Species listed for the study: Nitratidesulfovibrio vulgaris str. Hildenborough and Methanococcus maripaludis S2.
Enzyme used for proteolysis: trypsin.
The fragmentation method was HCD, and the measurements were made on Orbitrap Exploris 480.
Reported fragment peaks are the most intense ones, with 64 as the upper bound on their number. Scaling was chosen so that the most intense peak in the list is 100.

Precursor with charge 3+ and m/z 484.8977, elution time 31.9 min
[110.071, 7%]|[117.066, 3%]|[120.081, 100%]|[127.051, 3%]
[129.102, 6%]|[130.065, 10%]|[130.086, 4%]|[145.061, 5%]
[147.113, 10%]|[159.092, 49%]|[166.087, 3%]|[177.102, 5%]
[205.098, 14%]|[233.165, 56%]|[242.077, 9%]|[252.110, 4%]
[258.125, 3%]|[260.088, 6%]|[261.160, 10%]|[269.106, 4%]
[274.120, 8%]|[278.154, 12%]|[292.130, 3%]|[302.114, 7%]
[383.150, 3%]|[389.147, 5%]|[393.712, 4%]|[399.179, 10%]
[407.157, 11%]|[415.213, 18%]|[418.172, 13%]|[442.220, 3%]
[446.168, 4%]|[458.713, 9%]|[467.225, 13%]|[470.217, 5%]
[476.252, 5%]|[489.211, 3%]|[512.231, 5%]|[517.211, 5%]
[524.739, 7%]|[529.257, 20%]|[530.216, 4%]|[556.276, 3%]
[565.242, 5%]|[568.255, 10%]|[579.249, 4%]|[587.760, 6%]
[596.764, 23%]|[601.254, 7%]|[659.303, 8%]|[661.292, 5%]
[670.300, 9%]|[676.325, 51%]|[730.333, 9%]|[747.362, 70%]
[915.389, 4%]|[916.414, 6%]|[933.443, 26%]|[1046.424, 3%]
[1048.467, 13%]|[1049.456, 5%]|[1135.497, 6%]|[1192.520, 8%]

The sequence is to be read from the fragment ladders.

Precursor (3+) at m/z 484.8977: neutral mass 1451.671 Da.

From a start of water plus a proton (19.018), the y ions read from the C-terminal end:
y1 147.113: +128.095 = K
y2 278.154: +131.041 = M
y3 415.213: +137.059 = H
y4 529.257: +114.044 = N
y5 676.325: +147.068 = F
y6 747.362: +71.037 = A
y7 933.443: +186.081 = W
y8 1048.467: +115.024 = D
y9 1135.497: +87.030 = S
y10 1192.520: +57.023 = G
From the end of the y ladder to the whole peptide (MH+): 260.16 = perhaps F + L/I (order unknown)

Result: [gap 260.16]GSDWAFNHMK, incomplete where a mass is shown.

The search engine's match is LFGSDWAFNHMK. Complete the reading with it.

LF weighs 260.152, for the gap of 260.16.
Its calculated mass is 1451.666 Da, and the precursor gives 1451.671.

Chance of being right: 99%
Assignments: 110.071 = Imm-H; 117.066 = internal GS-CO; 120.081 = Imm-F; 127.051 = internal GS-H2O; 129.102 = y1-H2O; 130.086 = y1-NH3; 145.061 = internal GS; 147.113 = y1; 159.092 = Imm-W; 177.102 = internal FG-CO; 205.098 = internal FG; 233.165 = a2; 242.077 = internal GSD-H2O; 252.110 = internal NH; 258.125 = internal WA; 260.088 = internal GSD; 261.160 = b2; 269.106 = internal HM; 274.120 = internal DW-CO; 278.154 = y2; 292.130 = internal FGS; 302.114 = internal DW; 383.150 = internal NHM; 389.147 = internal SDW; 399.179 = internal FNH; 407.157 = internal FGSD; 415.213 = y3; 446.168 = internal GSDW; 458.713 = y7-NH3++; 467.225 = y7++; 470.217 = internal AFNH; 512.231 = y4-NH3; 524.739 = y8++; 529.257 = y4; 530.216 = internal FNHM; 568.255 = y9++; 587.760 = y10-H2O++; 596.764 = y10++; 659.303 = y5-NH3; 661.292 = y11-H2O++; 670.300 = y11++; 676.325 = y5; 730.333 = y6-NH3; 747.362 = y6; 916.414 = y7-NH3; 933.443 = y7; 1048.467 = y8; 1135.497 = y9; 1192.520 = y10